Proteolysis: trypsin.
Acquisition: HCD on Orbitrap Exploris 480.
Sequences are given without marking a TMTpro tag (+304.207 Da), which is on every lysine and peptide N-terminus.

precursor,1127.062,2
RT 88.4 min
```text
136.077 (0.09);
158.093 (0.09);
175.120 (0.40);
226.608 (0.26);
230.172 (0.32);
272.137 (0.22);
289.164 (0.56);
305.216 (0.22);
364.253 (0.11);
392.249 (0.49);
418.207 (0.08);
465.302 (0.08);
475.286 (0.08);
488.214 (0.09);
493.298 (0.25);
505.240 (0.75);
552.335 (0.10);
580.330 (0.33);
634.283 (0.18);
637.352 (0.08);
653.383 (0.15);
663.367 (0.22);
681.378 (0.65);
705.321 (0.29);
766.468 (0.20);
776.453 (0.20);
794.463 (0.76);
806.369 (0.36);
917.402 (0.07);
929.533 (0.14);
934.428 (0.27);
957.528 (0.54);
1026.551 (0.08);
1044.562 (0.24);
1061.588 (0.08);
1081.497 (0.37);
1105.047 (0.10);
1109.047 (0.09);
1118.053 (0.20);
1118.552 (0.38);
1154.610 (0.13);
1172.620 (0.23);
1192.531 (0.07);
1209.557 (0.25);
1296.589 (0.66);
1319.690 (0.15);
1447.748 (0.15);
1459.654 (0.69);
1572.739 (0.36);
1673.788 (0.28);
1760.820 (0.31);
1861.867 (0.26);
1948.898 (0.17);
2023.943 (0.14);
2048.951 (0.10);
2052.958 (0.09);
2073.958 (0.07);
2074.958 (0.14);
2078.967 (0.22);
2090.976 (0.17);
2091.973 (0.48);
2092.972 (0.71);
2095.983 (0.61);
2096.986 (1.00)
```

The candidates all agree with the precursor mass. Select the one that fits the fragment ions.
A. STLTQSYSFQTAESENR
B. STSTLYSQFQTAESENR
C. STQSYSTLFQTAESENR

(B)

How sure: very strong, 99%
Fragment ions: 136.077 imm(Y); 158.093 y1-17; 175.120 y1; 272.137 y2-17; 289.164 y2; 305.216 cleaved tag; 364.253 a1; 392.249 b1; 418.207 y3; 465.302 a2; 475.286 b2-18; 488.214 y4-17; 493.298 b2; 505.240 y4; 552.335 a3; 580.330 b3; 634.283 y5; 653.383 a4; 663.367 b4-18; 681.378 b4; 705.321 y6; 766.468 a5; 776.453 b5-18; 794.463 b5; 806.369 y7; 917.402 y8-17; 929.533 a6; 934.428 y8; 957.528 b6; 1026.551 b7-18; 1044.562 b7; 1081.497 y9; 1118.053 p-18^2+; 1118.552 p-17^2+; 1154.610 b8-18; 1172.620 b8; 1192.531 y10-17; 1209.557 y10; 1296.589 y11; 1319.690 b9; 1447.748 b10; 1459.654 y12; 1572.739 y13; 1673.788 y14; 1760.820 y15; 1861.867 y16